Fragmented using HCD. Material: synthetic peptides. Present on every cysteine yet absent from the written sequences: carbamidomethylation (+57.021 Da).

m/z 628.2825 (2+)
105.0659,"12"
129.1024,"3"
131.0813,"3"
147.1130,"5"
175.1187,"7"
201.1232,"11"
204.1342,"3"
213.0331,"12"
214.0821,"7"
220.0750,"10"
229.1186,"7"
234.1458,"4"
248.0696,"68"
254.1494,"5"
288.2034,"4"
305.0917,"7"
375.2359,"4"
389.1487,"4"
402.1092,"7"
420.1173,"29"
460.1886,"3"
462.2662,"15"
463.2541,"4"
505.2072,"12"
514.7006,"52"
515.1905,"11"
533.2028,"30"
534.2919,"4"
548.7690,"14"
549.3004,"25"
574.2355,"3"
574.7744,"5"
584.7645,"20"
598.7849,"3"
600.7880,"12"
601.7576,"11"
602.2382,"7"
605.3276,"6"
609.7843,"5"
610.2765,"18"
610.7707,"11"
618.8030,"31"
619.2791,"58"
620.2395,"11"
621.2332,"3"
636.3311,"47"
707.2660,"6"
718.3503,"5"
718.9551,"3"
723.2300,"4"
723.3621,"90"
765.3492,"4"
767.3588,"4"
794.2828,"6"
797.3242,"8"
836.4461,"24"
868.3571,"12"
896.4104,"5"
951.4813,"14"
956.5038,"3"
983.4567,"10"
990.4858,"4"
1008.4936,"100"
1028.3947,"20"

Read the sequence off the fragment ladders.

Taking the precursor at m/z 628.2825 with its charge of 2+, we get a neutral mass of 1254.550 Da.

Starting from water plus a proton (19.018), the y series reads from the C-terminus:
y1 175.1187: +156.1009 = R
y2 288.2034: +113.0847 = L/I
y3 375.2359: +87.0325 = S
y4 462.2662: +87.0303 = S
y5 549.3004: +87.0342 = S
y6 636.3311: +87.0307 = S
y7 723.3621: +87.0310 = S
y8 836.4461: +113.0840 = L/I
y9 951.4813: +115.0352 = D
y10 1008.4936: +57.0123 = G
What is left from the last y ion to MH+: 247.06 = possibly C(+57.02) + S (order not shown)

Series: b; read from: N-terminus; start: a proton (1.007):
b2 248.0696: +247.0623 = possibly C(+57.02) + S (order not shown)
b3 305.0917: +57.0221 = G
b4 420.1173: +115.0256 = D
b5 533.2028: +113.0855 = L/I
b6 620.2395: +87.0367 = S
b7 707.2660: +87.0265 = S

These steps get as far as <gap 247.0623>GDLSSSSSLR, leaving the gaps open. L = Leu or Ile.

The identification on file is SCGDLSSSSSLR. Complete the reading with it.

SC(+57.02) accounts for the 247.0623 gap (calc. 247.063).
Whole peptide: calculated 1254.551 Da, measured 1254.550.

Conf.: secure
Marked peaks:
175.1187: y1
201.1232: internal LS
220.0750: a2
229.1186: internal DL
248.0696: b2
288.2034: y2
305.0917: b3
375.2359: y3
402.1092: b4-H2O
420.1173: b4
462.2662: y4
505.2072: a5
515.1905: b5-H2O
533.2028: b5
549.3004: y5
584.7645: y11²⁺
619.2791: precursor-H2O²⁺
620.2395: b6
636.3311: y6
707.2660: b7
723.3621: y7
836.4461: y8
951.4813: y9
990.4858: y10-H2O
1008.4936: y10